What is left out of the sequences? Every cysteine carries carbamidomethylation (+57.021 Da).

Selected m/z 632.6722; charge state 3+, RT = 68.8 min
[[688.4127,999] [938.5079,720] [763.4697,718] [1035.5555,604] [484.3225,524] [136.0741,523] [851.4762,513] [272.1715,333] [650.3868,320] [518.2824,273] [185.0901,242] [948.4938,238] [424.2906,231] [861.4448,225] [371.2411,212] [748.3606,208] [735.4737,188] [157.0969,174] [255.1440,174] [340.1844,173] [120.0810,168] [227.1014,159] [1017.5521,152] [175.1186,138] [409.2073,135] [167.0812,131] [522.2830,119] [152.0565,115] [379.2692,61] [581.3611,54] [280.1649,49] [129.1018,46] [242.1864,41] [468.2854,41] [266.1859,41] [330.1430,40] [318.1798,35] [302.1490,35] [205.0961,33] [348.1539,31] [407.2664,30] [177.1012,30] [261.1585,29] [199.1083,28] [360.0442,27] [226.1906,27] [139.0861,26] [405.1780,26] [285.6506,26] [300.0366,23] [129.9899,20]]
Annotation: F immonium (120.0810) | Y immonium (136.0741) | internal PS-CO (157.0969) | internal PS-H2O (167.0812) | y1 (175.1186) | internal PS (185.0901) | internal PE-CO (199.1083) | b3++ (205.0961) | internal PE (227.1014) | b2 (242.1864) | y2-NH3 (255.1440) | internal FL (261.1585) | y2 (272.1715) | internal GFL (318.1798) | internal PSY-H2O (330.1430) | internal LPE (340.1844) | internal PSY (348.1539) | y3 (371.2411) | internal PSYG (405.1780) | b4-H3PO4 (424.2906) | y4 (484.3225) | y9++ (518.2824) | b6-H3PO4 (650.3868) | y6 (688.4127) | b6 (748.3606) | b7-H3PO4 (763.4697) | y7 (851.4762) | b7 (861.4448) | y8 (938.5079) | y9-H2O (1017.5521) | y9 (1035.5555)
Proposed sequence: KLS(+79.97)LPEIPSYGFLVPR
How sure: almost certain
Next best: none
Mods: phosphorylation on S3 | Molecular formula: C87H139N20O25P | Calculated mass: 1894.9958 Da | Error: -0.5 ppm | Explained intensity: 86% | Backbone bonds with an ion: 11 of 15 | Protein match: Cas scaffolding protein family member 4 (CASS4, Q9NQ75) | Position in protein: 303-318 | Precursor neutral mass: 1894.995 Da | Stretches of unproven order: K1-L2, L4-E6, G11-F12

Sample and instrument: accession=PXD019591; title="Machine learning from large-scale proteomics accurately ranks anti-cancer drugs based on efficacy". This sample is of Homo sapiens origin. Conditions of this sample: material: cancer cell line. The digest was prepared with trypsin. Analysis was carried out on Q Exactive Plus.